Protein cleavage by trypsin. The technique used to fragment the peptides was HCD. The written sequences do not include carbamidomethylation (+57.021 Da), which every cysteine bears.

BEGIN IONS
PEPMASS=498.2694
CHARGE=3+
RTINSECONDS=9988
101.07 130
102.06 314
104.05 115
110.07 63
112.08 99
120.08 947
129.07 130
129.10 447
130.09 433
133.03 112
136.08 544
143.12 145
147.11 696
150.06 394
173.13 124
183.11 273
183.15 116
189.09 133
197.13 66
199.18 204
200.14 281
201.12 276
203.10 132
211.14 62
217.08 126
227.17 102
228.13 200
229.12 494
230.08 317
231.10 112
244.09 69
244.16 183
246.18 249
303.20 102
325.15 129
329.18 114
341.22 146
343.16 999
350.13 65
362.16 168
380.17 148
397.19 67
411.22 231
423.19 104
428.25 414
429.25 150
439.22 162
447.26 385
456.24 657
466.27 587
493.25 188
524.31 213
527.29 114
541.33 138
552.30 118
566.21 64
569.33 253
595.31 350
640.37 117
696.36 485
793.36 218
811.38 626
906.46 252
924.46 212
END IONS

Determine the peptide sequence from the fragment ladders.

Neutral precursor mass: 1491.786 Da, from m/z 498.2694 at charge 3+.

y series from the C-terminal end, starting value H2O + H+ (19.018):
y1 147.11: +128.09 = K
y2 246.18: +99.07 = V
y4 466.27: +220.09 = possibly G + Y (order not shown)
y5 595.31: +129.04 = E
y6 696.36: +101.05 = T
y7 811.38: +115.02 = D
y8 924.46: +113.08 = L/I
Taking the last y ion from MH+ leaves 568.33 = a gap of unknown composition

b series read N-terminus first; origin at a proton (1.007):
b2 229.12: +228.11 = possibly D + L/I, or E + V, or M + P (order not shown)
b3 343.16: +114.04 = N
b4 456.24: +113.08 = L/I
b5 569.33: +113.09 = L/I

These singly charged ions give only part of the sequence: <gap 228.11>NLLLDTE<gap 220.09>VK. L stands for leucine or isoleucine, which have the same mass.

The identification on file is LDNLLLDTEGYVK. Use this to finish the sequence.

Gap 228.11 -> LD (228.111)
Gap 220.09 -> GY (220.085)
The whole peptide comes to 1491.782 Da, against 1491.786 measured.

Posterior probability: 99%
Explained peaks:
- y1, 147.11
- y2, 246.18
- y4, 466.27
- y5, 595.31
- y6, 696.36
- y7, 811.38
- y8, 924.46
- b2, 229.12
- b3, 343.16
- b4, 456.24
- b5, 569.33
- y1-H2O, 129.10
- y1-NH3, 130.09
- y7-H2O, 793.36
- y7-H2O^2, 397.19
- y8-H2O, 906.46
- b3-H2O, 325.15
- b4-NH3, 439.22
- b5-NH3, 552.30
- a2, 201.12
- a4, 428.25
- internal DT-CO, 189.09
- internal LL-CO, 199.18
- internal NL-CO, 200.14
- internal TE-CO, 203.10
- internal DT, 217.08
- internal LL, 227.17
- internal NL, 228.13
- internal DN, 230.08
- internal TE, 231.10
- internal NLL, 341.22
- internal EGY, 350.13
- immonium E, 102.06
- immonium Y, 136.08